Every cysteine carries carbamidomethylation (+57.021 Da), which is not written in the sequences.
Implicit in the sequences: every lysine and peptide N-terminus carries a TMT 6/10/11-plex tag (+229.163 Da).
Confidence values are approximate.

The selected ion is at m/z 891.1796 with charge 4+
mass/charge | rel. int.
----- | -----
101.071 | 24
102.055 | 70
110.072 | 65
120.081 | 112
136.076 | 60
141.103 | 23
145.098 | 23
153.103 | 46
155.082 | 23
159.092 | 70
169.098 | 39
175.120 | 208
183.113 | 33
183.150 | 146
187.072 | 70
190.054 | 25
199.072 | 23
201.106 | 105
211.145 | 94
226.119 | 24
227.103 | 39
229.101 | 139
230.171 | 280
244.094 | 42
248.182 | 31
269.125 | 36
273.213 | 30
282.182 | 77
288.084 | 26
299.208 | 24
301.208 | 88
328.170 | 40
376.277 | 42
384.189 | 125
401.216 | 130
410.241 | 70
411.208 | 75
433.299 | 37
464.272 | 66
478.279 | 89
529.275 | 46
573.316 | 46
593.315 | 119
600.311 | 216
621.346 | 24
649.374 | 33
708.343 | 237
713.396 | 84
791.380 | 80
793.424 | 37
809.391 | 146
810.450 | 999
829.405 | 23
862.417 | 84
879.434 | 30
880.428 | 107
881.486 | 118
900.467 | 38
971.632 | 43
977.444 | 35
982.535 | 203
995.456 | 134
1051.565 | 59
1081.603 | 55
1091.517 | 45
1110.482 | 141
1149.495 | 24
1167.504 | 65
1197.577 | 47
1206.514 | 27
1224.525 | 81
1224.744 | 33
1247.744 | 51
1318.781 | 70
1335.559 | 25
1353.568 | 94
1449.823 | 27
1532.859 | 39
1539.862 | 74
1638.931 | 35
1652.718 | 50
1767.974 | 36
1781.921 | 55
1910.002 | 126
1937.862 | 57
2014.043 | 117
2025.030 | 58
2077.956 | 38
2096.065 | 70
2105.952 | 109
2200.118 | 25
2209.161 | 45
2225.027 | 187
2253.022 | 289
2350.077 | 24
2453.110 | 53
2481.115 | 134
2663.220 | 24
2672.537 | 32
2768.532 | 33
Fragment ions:
ion	m/z
y1 +R	175.120
y3 +PE	401.216
y4 +Q	529.275
y5 +A	600.311
y6 +L	713.396
y7 +P	810.450
y8 +A	881.486
y9 +T	982.535
y10 +V	1081.603
y17	1910.002
y18 +D	2025.030
y19 +A	2096.065
y20 +L	2209.161
b1 +A	301.208
b2 +Y	464.272
b3 +E	593.315
b4 +D	708.343
b5 +T	809.391
b6 +A	880.428
b7 +D	995.456
b8 +D	1110.482
b9 +G	1167.504
b10 +G	1224.525
b11 +E	1353.568
b14 +LAD	1652.718
b16 +ER	1937.862
b18 +PA	2105.952
b19 +F	2253.022
b20 +P	2350.077
b21 +M	2481.115
y3-NH3	384.189
y7-NH3	793.424
b5-H2O	791.380
b6-H2O	862.417
b7-H2O	977.444
b9-H2O	1149.495
b10-H2O	1206.514
b11-H2O	1335.559
b23-H2O	2663.220
a1	273.213
a18	2077.956
a19	2225.027
a21	2453.110
int(PA-CO)	141.103
int(PA)	169.098
int(PL-CO)	183.150
int(AD)	187.072
int(PM-CO)	201.106
int(PL)	211.145
int(QP)	226.119
int(PE)	227.103
int(PM)	229.101
int(GGE)	244.094
int(APL)	282.182
int(DDG)	288.084
int(PMV)	328.170
int(PLAQ)	410.241
immonium Q	101.071
immonium E	102.055
immonium F	120.081
immonium Y	136.076
intact tag	230.171
Best candidate: AYEDTADDGGELADERPAFPMVTAPLAQPER [99%]
PTMs: only the fixed ones
Molecular formula: C151[13C]4H238N39[15N]O54S
Theoretical neutral mass: 3560.6932 Da
Matched intensity: 80%
Backbone bonds with an ion: 27 of 30
From protein: Splicing regulator ARVCF (ARVCF, O00192)
Location: 300-330
Precursor neutral mass: 3560.689 Da
Order not fixed by the main ion series: E15-R16, P17-A18, P29-E30

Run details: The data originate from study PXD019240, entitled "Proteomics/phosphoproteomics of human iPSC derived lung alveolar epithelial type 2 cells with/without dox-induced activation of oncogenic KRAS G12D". The biological source of the sample is Homo sapiens. Experimental condition: strain: iPSC line with NKX2-1 GFP and SFTPC tdTomato reporters; material: iPSC-derived alveolar epithelial type 2 cells; genotype: doxycycline-inducible KRAS G12D in AAVS1; extract: whole proteome; tmt mix: doxycycline vs vehicle. Cleaved with trypsin. Instrument = Q Exactive HF-X. The software merged each recognised isotope cluster into one peak at charge 1.